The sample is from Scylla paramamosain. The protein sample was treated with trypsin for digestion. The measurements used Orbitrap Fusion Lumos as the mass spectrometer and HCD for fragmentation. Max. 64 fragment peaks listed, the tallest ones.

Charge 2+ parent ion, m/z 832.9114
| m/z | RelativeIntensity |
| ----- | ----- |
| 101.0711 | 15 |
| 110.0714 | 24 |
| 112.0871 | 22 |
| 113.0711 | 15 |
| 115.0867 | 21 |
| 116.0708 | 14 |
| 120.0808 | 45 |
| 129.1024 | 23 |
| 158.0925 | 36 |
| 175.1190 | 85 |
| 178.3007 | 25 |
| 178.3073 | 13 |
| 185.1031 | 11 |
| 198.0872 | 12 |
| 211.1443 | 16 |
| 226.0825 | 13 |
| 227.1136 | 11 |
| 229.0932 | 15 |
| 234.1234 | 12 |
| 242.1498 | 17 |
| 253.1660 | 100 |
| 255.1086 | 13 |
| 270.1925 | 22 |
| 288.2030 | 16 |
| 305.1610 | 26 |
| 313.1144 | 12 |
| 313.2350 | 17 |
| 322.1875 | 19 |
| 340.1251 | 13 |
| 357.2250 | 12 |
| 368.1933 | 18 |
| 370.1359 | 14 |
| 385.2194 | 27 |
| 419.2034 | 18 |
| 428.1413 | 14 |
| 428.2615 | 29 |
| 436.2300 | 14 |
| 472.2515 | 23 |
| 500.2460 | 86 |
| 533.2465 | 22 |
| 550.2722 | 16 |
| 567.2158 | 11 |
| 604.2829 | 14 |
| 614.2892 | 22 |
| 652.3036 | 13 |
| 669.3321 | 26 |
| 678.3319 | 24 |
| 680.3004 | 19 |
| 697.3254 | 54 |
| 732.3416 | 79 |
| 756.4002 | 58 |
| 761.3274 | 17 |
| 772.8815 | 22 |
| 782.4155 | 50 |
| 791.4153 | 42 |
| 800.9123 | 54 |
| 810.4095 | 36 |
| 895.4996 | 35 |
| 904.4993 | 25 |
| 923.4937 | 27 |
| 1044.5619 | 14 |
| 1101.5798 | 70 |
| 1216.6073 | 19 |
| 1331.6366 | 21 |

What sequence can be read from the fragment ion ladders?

The 2+ precursor at m/z 832.9114 corresponds to a neutral mass of 1663.808 Da.

In the y series, reading runs from the C-terminus and begins at water plus a proton (19.018):
y1 175.1190: +156.1012 = R
y2 322.1875: +147.0685 = F
y3 436.2300: +114.0425 = N
y4 550.2722: +114.0422 = N
y5 678.3319: +128.0597 = Q
y6 791.4153: +113.0834 = L/I
y7 904.4993: +113.0840 = L/I
Between the last y ion and the whole peptide (MH+): 760.32 = a stretch of undetermined residues

b ladder, starting at 1.007 for a proton, read from the N-terminus:
b2 270.1925: +269.1852 = maybe L/I + R; order not shown
b3 385.2194: +115.0269 = D
b4 500.2460: +115.0266 = D
b 614.2892: +114.0432 = a mass that would fit N, or G + G
b 761.3274: +147.0382 = M(+15.99)

Combined: (269.1852 Da)DD(114.0432 Da)M[Oxidation]LLQNNFR. These steps give only the mass of each gap. Read L as L or I.

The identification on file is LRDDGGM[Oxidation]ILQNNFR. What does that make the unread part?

- LR: calculated 269.185, observed 269.1852
- GG: calculated 114.043, observed 114.0432
Calculated mass 1663.810 Da; observed 1663.808 Da.

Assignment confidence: 99%
Fragment ions: 101.0711 (imm. Q), 112.0871 (imm. R-NH3), 120.0808 (imm. F), 158.0925 (y1-NH3), 175.1190 (y1), 253.1660 (b2-NH3), 270.1925 (b2), 305.1610 (y2-NH3), 322.1875 (y2), 357.2250 (a3), 368.1933 (b3-NH3), 385.2194 (b3), 419.2034 (y3-NH3), 436.2300 (y3), 472.2515 (a4), 500.2460 (b4), 533.2465 (y4-NH3), 550.2722 (y4), 614.2892 (b6), 678.3319 (y5), 697.3254 (b7-CH4SO), 761.3274 (b7), 791.4153 (y6), 800.9123 (p-CH4SO++), 810.4095 (b8-CH4SO), 904.4993 (y7), 923.4937 (b9-CH4SO), 1044.5619 (y9-CH4SO), 1101.5798 (y10-CH4SO), 1216.6073 (y11-CH4SO), 1331.6366 (y12-CH4SO)